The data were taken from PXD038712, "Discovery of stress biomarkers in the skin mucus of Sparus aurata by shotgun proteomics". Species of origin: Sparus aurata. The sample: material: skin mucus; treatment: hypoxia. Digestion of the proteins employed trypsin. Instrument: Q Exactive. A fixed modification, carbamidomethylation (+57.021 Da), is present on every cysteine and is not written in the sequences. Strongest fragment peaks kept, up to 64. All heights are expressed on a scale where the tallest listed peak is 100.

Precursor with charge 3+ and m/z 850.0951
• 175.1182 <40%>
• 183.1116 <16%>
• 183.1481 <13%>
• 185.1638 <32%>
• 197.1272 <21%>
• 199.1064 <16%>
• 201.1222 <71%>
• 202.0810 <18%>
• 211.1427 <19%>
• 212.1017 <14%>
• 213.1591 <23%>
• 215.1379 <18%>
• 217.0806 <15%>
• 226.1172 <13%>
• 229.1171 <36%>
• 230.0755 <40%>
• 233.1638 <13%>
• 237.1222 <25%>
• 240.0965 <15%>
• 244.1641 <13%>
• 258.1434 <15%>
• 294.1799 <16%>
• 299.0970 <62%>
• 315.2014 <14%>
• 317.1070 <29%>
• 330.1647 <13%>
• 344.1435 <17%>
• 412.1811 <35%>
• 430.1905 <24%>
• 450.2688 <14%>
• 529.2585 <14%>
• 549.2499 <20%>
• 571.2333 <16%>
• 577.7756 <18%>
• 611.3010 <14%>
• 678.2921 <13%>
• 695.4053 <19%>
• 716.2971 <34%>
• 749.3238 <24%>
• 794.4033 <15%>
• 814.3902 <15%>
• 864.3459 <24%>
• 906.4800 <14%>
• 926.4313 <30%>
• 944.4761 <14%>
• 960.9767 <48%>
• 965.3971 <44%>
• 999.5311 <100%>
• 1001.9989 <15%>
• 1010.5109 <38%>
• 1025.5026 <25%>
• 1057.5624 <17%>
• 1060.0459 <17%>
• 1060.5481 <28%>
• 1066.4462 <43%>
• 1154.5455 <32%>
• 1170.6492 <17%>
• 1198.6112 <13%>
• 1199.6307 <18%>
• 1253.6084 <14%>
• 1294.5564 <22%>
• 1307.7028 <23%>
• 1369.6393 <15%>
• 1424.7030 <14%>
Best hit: DNSLVVGGGDNNVHILDLEHGVFK (almost certain, 99%)
Molecular formula: C111H174N32O37
Calculated mass: 2547.2718 Da
Error: -3.3 ppm
Share of listed intensity explained: 33%
Bond coverage: 12 of 23
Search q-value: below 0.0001
Protein: THO complex 6 (THOC6, A0A671WFV7)
Protein positions: 162-185
Organism: Sparus aurata
Residues whose order the peaks leave open: D1-N2, G7-V13, D17-H20, F23-K24
Identified fragments: 299.10: b3-H2O, 960.98: y18++, 230.08: b2, 1010.51: y19++, 412.18: b4-H2O, 317.11: b3, 1060.55: y20++ isotope, 430.19: b4, 1307.70: y11, 197.13: y3++, 202.08: a2, 1057.56: y9, 1170.65: y10, 1060.05: y20++, 294.18: y2, 1002.00: y19-NH3++, 450.27: y4, 944.48: y8, 529.26: b5, 611.30: b6-NH3